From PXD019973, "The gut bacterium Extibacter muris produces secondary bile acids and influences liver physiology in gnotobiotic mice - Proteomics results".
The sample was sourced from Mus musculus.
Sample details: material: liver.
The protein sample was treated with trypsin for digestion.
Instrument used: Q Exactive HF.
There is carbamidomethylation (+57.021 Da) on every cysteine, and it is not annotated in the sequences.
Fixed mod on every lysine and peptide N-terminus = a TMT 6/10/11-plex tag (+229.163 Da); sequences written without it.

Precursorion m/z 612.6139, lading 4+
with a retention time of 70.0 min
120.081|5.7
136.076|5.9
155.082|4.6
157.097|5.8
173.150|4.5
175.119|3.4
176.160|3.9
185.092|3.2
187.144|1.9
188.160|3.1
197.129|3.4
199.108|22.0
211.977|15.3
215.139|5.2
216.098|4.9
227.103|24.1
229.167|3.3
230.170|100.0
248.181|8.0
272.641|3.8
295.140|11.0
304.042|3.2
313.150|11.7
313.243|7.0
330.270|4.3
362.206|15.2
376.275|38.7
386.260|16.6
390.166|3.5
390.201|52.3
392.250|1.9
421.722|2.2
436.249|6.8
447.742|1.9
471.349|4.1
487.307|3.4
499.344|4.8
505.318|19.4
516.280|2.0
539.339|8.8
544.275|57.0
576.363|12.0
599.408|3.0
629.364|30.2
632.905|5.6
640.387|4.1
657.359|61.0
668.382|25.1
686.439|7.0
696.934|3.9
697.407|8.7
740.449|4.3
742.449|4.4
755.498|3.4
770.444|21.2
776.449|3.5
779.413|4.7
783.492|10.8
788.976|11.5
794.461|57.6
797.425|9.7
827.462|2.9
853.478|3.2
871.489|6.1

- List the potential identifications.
  CPGLLTPSQIKPGTYK (firm)

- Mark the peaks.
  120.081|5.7 [?]
136.076|5.9 [imm Y]
155.082|4.6 [int PG]
157.097|5.8 [int PS-CO]
173.150|4.5 [?]
175.119|3.4 [?]
176.160|3.9 [?]
185.092|3.2 [int PS]
187.144|1.9 [int LT-CO]
188.160|3.1 [?]
197.129|3.4 [int LT-H2O]
199.108|22.0 [int TP]
211.977|15.3 [?]
215.139|5.2 [int LT]
216.098|4.9 [int SQ]
227.103|24.1 [?]
229.167|3.3 [?]
230.170|100.0 [whole tag]
248.181|8.0 [?]
272.641|3.8 [?]
295.140|11.0 [int PSQ-H2O]
304.042|3.2 [?]
313.150|11.7 [int PSQ]
313.243|7.0 [?]
330.270|4.3 [?]
362.206|15.2 [a(1)]
376.275|38.7 [y(1)]
386.260|16.6 [?]
390.166|3.5 [?]
390.201|52.3 [b(1)]
392.250|1.9 [?]
421.722|2.2 [?]
436.249|6.8 [?]
447.742|1.9 [?]
471.349|4.1 [int IK]
487.307|3.4 [?]
499.344|4.8 [?]
505.318|19.4 [?]
516.280|2.0 [a(3)]
539.339|8.8 [y(2)]
544.275|57.0 [b(3)]
576.363|12.0 [y(6) 2+]
599.408|3.0 [int QIK]
629.364|30.2 [a(4)]
632.905|5.6 [y(7) 2+]
640.387|4.1 [y(3)]
657.359|61.0 [b(4)]
668.382|25.1 [?]
686.439|7.0 [int SQIK]
696.934|3.9 [y(8) 2+]
697.407|8.7 [y(4)]
740.449|4.3 [y(9) 2+]
742.449|4.4 [a(5)]
755.498|3.4 [?]
770.444|21.2 [b(5)]
776.449|3.5 [y(5)-H2O]
779.413|4.7 [?]
783.492|10.8 [int PSQIK]
788.976|11.5 [y(10) 2+]
794.461|57.6 [y(5)]
797.425|9.7 [?]
827.462|2.9 [?]
853.478|3.2 [b(6)-H2O]
871.489|6.1 [b(6)]

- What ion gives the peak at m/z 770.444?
  m/z 770.444 represents b(5), namely the first 5 residues (CPGLL), charge 1+.

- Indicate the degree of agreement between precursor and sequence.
  The computed m/z is 612.6129; the error is therefore +1.6 ppm.

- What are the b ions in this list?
  b1, b3, b4, b5 and b6.